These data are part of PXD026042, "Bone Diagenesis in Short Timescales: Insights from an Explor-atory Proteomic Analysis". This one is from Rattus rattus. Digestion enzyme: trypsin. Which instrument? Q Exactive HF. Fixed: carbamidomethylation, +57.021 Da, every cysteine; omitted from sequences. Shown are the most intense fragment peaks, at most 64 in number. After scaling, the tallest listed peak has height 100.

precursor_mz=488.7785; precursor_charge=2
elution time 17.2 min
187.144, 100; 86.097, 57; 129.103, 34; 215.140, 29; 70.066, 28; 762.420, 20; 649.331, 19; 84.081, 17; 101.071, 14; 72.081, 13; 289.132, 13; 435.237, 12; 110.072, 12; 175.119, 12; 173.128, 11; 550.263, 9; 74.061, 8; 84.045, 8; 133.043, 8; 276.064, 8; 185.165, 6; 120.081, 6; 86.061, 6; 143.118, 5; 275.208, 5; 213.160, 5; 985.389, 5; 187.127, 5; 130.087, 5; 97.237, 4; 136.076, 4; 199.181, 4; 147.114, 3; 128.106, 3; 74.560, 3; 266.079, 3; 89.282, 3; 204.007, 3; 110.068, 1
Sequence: TLIVDCKK
Probability correct: 0.99
Mods: only the fixed ones; Monoisotopic mass: 975.5423 Da; Mass error: +0.1 ppm; Share of listed intensity explained: 73%; Bond coverage: 6 of 7; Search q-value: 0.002; Measured neutral mass: 975.542 Da; Termini: one end was not made by the enzyme; Residues the ladder does not order: T1-L2
Fragment assignments:
187.144, 100 (a2); 86.097, 57 (L/I immonium); 129.103, 34 (y1-H2O); 215.140, 29 (b2); 70.066, 28 (?); 762.420, 20 (y6); 649.331, 19 (y5); 84.081, 17 (K-NH3 immonium); 101.071, 14 (?); 72.081, 13 (V immonium); 289.132, 13 (CK internal); 435.237, 12 (y3); 110.072, 12 (?); 175.119, 12 (?); 173.128, 11 (?); 550.263, 9 (y4); 74.061, 8 (a1); 84.045, 8 (?); 133.043, 8 (C(cam) immonium); 276.064, 8 (DC internal); 185.165, 6 (IV-CO internal); 120.081, 6 (?); 86.061, 6 (?); 143.118, 5 (?); 275.208, 5 (y2); 213.160, 5 (IV internal); 985.389, 5 (?); 187.127, 5 (?); 130.087, 5 (y1-NH3); 97.237, 4 (?); 136.076, 4 (?); 199.181, 4 (?); 147.114, 3 (y1); 128.106, 3 (?); 74.560, 3 (?); 266.079, 3 (?); 89.282, 3 (?); 204.007, 3 (?); 110.068, 1 (?)